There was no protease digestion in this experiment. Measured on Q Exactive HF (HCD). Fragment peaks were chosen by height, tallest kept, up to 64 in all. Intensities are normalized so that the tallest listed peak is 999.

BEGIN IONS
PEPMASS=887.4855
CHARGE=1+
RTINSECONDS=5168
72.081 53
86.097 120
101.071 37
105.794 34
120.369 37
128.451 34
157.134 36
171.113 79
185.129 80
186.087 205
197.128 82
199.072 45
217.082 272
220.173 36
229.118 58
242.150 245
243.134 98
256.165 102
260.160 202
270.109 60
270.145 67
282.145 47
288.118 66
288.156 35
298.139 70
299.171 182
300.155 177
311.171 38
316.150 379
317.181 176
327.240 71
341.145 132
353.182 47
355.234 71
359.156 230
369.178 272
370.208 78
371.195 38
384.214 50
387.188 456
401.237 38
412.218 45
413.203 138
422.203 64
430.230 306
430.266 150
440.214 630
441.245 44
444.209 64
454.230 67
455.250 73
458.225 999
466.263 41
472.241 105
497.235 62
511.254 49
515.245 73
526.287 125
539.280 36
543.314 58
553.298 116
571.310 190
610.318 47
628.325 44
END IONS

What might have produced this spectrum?
SEVAAIGQL
How sure: high

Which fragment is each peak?
260.160 = y2, 317.181 = y3, 430.266 = y4, 217.082 = b2, 316.150 = b3, 387.188 = b4, 458.225 = b5, 571.310 = b6, 628.325 = b7, 242.150 = y2-18, 299.171 = y3-18, 369.178 = b4-18, 440.214 = b5-18, 553.298 = b6-18, 610.318 = b7-18, 288.156 = a3, 430.230 = a5, 543.314 = a6, 157.134 = int. AI-28, 171.113 = int. VA, 185.129 = int. AI, 186.087 = int. GQ, 229.118 = int. EV, 256.165 = int. AAI, 282.145 = int. EVA-18, 300.155 = int. EVA, 355.234 = int. VAAI, 370.208 = int. AIGQ, 371.195 = int. EVAA, 72.081 = V immonium, 86.097 = L/I immonium, 101.071 = Q immonium